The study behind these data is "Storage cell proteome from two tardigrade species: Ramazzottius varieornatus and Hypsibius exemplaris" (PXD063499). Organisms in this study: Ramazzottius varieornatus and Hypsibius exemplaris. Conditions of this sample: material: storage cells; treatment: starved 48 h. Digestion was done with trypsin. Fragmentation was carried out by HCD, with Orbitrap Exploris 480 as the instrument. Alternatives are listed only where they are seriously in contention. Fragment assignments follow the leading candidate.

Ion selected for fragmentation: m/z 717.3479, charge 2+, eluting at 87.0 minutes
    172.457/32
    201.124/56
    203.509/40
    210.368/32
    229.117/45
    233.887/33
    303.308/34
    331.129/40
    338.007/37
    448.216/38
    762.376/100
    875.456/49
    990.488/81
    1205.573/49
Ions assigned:
  201.12 a2
  229.12 b2
  448.22 y4
  762.38 y7
  875.46 y8
  990.49 y9
  1205.57 y11
Best match: DLSQDLSQVESGR
ID confidence: 90%
Elemental formula: C57H96N18O25; Calculated monoisotopic mass: 1432.6794 Da; Cleavages seen: 5 of 12; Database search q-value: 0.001; Protein match: E3 SUMO-protein ligase RanBP2 (BV898_12602, A0A1W0WDG6); Residues whose order the peaks leave open: D1-L2, S3-Q4, S7-V9, E10-R13